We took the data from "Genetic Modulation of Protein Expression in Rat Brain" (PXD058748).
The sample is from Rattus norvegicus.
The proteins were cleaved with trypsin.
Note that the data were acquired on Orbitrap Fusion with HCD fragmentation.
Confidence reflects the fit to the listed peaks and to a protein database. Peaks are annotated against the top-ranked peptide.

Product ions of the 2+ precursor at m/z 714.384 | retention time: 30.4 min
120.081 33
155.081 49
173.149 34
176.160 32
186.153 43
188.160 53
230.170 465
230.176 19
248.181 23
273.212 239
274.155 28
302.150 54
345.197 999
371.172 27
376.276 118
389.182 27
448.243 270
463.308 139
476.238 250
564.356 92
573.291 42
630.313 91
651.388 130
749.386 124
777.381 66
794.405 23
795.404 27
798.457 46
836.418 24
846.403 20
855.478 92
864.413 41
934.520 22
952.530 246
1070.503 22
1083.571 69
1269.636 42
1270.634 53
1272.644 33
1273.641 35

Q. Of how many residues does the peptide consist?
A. The peptide is 9 residues long.

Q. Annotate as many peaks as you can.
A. {"120.081": "Imm-F", "155.081": "int. PG", "230.170": "tag ion", "302.150": "int. PGF", "345.197": "b1", "376.276": "y1", "389.182": "int. PGFS", "448.243": "a2", "463.308": "y2", "476.238": "b2", "564.356": "y3", "573.291": "b3", "630.313": "b4", "651.388": "y4", "749.386": "a5", "777.381": "b5", "798.457": "y5", "836.418": "a6", "846.403": "b6-H2O", "855.478": "y6", "864.413": "b6", "934.520": "y7-H2O", "952.530": "y7", "1083.571": "y8"}

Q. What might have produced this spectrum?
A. (tmt)-DMPGFSTSK(tmt)
Est. probability: 0.99
Could also be: -

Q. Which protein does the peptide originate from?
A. Isovaleryl-CoA dehydrogenase, mitochondrial (Ivd, P12007), residues 231 to 239.

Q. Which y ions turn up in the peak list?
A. y1, y2, y3, y4, y5, y6, y7 and y8.

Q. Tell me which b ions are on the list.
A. b1, b2, b3, b4, b5 and b6.

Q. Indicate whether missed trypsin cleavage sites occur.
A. None were missed.